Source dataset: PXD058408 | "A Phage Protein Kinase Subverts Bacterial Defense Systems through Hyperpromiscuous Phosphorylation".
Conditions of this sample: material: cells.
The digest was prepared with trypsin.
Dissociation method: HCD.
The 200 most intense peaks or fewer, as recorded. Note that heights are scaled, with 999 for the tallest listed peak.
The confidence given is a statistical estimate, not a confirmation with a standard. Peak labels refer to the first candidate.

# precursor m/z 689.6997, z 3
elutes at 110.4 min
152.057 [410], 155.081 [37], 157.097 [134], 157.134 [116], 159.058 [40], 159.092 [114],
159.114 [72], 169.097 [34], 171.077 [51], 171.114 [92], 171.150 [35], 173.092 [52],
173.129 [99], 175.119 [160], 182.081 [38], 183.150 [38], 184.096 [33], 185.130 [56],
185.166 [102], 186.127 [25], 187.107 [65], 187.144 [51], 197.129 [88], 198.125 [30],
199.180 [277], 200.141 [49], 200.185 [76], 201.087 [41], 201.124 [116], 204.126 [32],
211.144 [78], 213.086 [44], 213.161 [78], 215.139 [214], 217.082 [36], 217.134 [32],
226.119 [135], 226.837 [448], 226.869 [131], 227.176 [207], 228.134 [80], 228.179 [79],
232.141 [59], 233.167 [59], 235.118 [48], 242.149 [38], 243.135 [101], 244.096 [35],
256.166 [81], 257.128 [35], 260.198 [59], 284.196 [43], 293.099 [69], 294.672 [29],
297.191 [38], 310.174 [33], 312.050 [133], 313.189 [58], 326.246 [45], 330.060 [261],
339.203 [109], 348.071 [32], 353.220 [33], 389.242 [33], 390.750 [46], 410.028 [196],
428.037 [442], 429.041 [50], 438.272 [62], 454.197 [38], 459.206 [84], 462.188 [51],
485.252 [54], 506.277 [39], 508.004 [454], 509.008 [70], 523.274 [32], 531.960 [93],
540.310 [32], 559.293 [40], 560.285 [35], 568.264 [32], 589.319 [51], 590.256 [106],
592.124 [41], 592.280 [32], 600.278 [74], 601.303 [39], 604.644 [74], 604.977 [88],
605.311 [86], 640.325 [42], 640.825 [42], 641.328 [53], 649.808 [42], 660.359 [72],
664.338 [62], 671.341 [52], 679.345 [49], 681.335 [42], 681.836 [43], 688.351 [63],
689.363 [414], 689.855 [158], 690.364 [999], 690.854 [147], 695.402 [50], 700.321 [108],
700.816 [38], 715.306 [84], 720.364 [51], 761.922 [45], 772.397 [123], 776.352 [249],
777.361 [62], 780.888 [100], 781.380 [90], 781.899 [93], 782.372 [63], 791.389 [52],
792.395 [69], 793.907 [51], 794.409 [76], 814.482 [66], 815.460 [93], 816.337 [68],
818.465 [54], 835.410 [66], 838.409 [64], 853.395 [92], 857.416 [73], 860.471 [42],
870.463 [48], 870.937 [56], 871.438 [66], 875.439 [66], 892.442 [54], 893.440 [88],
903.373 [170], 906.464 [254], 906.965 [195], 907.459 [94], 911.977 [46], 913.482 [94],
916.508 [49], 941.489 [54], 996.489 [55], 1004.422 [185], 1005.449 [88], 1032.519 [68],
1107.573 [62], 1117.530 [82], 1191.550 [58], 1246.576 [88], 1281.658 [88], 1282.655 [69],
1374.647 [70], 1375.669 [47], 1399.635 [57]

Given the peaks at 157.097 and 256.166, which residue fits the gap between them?
Subtraction gives 99.069, which matches the residue mass of valine (V) (99.068).

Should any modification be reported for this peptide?
No.

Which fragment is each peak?
  175.119 y1
  485.252 y3
  600.278 y4
  715.306 y5
  1004.422 y8
  1117.530 y9
  1374.647 y11
  793.907 y13^2+
  906.464 y15^2+
  604.644 y15^3+
  157.097 b2
  256.166 b3
  353.220 b4
  604.977 y15^3+ isotope
  605.311 y15^3+ 2nd isotope
  794.409 y13^2+ isotope
  906.965 y15^2+ isotope
  907.459 y15^2+ 2nd isotope

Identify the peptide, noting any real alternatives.
GVVPQLVKEITSTDDFYR 99%